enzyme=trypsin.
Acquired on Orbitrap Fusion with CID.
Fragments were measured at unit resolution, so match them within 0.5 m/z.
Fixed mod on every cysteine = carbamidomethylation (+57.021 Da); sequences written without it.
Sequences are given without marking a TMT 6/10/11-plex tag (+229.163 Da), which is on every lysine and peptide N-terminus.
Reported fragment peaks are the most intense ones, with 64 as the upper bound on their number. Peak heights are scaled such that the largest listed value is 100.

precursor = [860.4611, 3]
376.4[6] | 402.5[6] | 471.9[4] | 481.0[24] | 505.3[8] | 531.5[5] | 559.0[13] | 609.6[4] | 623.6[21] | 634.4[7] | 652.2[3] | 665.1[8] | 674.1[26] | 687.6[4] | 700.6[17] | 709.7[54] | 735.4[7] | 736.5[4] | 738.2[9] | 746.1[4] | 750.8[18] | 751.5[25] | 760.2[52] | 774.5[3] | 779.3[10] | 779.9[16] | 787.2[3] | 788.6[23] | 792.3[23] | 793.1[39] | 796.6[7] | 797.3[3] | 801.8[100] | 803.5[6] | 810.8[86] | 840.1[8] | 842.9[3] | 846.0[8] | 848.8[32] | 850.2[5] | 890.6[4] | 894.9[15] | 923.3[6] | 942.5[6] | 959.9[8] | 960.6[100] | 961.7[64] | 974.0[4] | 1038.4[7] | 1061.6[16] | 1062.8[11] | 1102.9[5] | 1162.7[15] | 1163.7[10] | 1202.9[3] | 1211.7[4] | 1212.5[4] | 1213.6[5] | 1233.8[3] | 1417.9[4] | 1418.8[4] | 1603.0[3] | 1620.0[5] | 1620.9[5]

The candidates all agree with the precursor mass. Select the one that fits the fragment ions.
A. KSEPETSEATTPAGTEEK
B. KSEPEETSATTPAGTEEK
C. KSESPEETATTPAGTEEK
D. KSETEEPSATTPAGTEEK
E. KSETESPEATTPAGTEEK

C, sequence KSESPEETATTPAGTEEK.

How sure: 99%
What each peak is:
y1: 376.4
b3^2: 402.5
y7^2: 481.0
y2: 505.3
y8^2: 531.5
b6^2: 559.0
b7^2: 623.6
y3: 634.4
b8^2: 674.1
b9-H2O^2: 700.6
b9^2: 709.7
y4: 735.4
y4 iso1: 736.5
b10^2: 760.2
y5-H2O: 774.5
y5: 792.3
b11-H2O^2: 801.8
b3: 803.5
b11^2: 810.8
b4: 890.6
b13^2: 894.9
b14^2: 923.3
y7-H2O: 942.5
y7: 960.6
y7 iso1: 961.7
y8: 1061.6
y9: 1162.7
y9 iso1: 1163.7
y10: 1233.8
b9: 1417.9
b9 iso1: 1418.8
b11-NH3: 1603.0
b11: 1620.0
b11 iso1: 1620.9